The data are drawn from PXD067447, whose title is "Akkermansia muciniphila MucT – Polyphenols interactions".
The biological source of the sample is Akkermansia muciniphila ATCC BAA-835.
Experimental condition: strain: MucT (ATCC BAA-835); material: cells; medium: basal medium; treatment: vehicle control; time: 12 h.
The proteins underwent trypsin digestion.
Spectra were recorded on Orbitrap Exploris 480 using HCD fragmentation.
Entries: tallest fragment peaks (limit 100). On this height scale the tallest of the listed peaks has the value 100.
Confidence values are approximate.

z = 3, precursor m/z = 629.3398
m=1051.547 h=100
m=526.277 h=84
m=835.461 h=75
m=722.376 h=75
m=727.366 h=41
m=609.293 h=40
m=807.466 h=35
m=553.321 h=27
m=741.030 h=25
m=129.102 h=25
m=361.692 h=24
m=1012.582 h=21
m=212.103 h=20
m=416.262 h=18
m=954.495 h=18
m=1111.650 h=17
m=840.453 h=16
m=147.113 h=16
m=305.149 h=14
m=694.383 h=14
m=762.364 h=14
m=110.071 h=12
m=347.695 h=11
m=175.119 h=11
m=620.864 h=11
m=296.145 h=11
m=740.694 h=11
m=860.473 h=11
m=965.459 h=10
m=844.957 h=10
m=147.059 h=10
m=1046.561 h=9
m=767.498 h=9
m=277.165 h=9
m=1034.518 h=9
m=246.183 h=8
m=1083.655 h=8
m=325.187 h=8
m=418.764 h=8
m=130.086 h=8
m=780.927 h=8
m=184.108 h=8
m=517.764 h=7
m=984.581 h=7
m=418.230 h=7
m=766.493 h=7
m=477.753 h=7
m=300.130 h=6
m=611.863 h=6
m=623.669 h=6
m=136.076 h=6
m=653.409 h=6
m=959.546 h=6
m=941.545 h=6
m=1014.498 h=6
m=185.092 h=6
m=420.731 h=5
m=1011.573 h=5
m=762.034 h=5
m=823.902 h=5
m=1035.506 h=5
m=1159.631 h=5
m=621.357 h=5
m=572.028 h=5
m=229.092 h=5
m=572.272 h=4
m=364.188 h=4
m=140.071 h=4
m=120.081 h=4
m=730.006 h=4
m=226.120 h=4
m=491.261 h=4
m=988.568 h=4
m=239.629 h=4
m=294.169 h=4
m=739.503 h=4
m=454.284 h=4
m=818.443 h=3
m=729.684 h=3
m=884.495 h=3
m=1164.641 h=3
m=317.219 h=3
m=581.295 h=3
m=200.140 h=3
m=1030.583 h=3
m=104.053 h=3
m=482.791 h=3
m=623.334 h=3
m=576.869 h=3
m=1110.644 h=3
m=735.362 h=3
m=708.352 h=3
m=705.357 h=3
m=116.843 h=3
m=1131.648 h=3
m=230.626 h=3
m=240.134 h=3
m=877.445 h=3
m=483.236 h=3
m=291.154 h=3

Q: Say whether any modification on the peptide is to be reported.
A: Yes, record propionamide on C11.

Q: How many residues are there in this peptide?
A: Residues: 16.

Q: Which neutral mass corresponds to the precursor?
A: Subtract 1.00728 from the m/z and multiply the result by 3: 1884.998 Da.

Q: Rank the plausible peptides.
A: {"RHPSMLIPNLC(pam)HGLAR": "highly likely, 90%"}

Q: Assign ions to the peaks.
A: immonium M 104.053; immonium H 110.071; y1 175.119; PN-28 internal 184.108; PS internal 185.092; PN internal 212.103; b4-18(2+) 230.626; b4(2+) 239.629; y5(2+) 277.165; b2 294.169; b5-18(2+) 296.145; b5(2+) 305.149; IPN internal 325.187; b6(2+) 361.692; y6(2+) 364.188; y4 416.262; b7(2+) 418.230; y7(2+) 420.731; y8(2+) 477.753; y9-17(2+) 517.764; y9(2+) 526.277; y5 553.321; a5 581.295; b5 609.293; precursor-18(3+) 623.334; precursor-17(3+) 623.669; a6 694.383; b6-17 705.357; b6 722.376; y6 727.366; a7 807.466; b7-17 818.443; b7 835.461; y7 840.453; y8 954.495; y9-17 1034.518; b9 1046.561; y9 1051.547; a10 1131.648; b10 1159.631; y10 1164.641

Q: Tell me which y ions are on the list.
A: y1, y4, y5, y6, y7, y8, y9 and y10.